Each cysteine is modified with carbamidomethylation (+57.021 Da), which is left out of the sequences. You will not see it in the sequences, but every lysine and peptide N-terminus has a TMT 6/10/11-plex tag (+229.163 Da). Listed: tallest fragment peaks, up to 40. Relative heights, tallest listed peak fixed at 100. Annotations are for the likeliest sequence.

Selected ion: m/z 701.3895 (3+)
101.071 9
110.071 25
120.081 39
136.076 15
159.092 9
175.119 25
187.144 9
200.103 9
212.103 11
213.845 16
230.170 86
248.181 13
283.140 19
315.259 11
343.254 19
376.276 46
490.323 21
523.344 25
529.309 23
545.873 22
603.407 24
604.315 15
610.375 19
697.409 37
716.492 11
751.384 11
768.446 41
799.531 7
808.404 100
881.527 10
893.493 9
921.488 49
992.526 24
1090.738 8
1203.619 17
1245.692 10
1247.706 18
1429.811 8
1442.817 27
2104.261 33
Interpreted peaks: 101.071 Q immonium | 120.081 F immonium | 200.103 int(AQ) | 230.170 cleaved tag | 376.276 y1 | 523.344 y2 | 604.315 b4 | 610.375 y3 | 697.409 y4 | 751.384 b5 | 768.446 y5 | 808.404 b6 | 881.527 y6 | 893.493 a7 | 921.488 b7 | 992.526 b8 | 1203.619 b10-H2O
Match: EASSFGIAQTLASSFK
Chance of being right: 0.99
PTMs: only the fixed ones | Formula: C89[13C]8H154N20[15N]2O29 | Calculated monoisotopic mass: 2101.1461 Da | Mass error: +0.3 ppm | Bond coverage: 11 of 15 | Source protein: Exophilin-5 (EXPH5, Q8NEV8) | Position in protein: 613-628 | Organism: Homo sapiens | Measured neutral mass: 2101.147 Da | Stretches of unproven order: E1-S4, Q9-T10

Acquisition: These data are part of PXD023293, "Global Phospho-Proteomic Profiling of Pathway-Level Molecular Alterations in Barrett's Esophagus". Taxonomy: Homo sapiens. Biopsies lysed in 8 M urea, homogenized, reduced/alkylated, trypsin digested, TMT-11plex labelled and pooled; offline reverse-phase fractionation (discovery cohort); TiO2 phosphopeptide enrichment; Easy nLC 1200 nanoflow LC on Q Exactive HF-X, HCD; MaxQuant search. The sample: material: esophageal biopsy; multiplexed: Barrett's esophagus, paired adjacent normal and non-Barrett's control biopsies. enzyme=trypsin. MS instrument: Q Exactive HF-X. These are deconvoluted peaks, so an ion of higher charge, the precursor included, can appear at its 1+ m/z.